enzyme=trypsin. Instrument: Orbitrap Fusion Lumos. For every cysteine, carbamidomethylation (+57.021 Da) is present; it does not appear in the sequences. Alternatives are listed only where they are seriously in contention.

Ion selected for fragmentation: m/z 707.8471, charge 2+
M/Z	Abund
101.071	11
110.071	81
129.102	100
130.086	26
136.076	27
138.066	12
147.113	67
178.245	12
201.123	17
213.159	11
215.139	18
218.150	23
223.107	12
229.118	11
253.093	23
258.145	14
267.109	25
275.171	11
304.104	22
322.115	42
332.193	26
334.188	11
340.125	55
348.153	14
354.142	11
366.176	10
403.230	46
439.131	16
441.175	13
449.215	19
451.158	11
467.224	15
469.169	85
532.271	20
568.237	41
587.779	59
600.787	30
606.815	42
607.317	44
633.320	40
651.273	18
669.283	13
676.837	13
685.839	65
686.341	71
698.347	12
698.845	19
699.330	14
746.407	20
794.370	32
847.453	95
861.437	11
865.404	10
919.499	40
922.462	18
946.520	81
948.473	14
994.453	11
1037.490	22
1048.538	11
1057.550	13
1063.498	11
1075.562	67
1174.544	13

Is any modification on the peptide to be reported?
Yes, it bears deamidation on N1.

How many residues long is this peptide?
The peptide has 13 residues.

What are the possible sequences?
N(+0.98)SHEVTLTEAGQK
Match confidence: very strong, 98%

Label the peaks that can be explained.
y1 = 147.11; y2 = 275.17; y3 = 332.19; y4 = 403.23; y5 = 532.27; y6 = 633.32; y7 = 746.41; y8 = 847.45; y9 = 946.52; y10 = 1075.56; y11^2 = 606.82; b3 = 340.13; b4 = 469.17; b5 = 568.24; b6 = 669.28; y1-18 = 129.10; y1-17 = 130.09; y2-17 = 258.15; y10-18 = 1057.55; b3-18 = 322.12; b4-18 = 451.16; b6-18 = 651.27; b8-18 = 865.40; b9-18 = 994.45; a4 = 441.18; prec-18^2 = 698.85; prec-17^2 = 699.33; VT internal = 201.12; TL internal = 215.14; EV internal = 229.12; HE internal = 267.11; SHE internal = 354.14; HEV internal = 366.18; HEVT internal = 467.22; imm. Q = 101.07; imm. H = 110.07; y11^2 M+1 = 607.32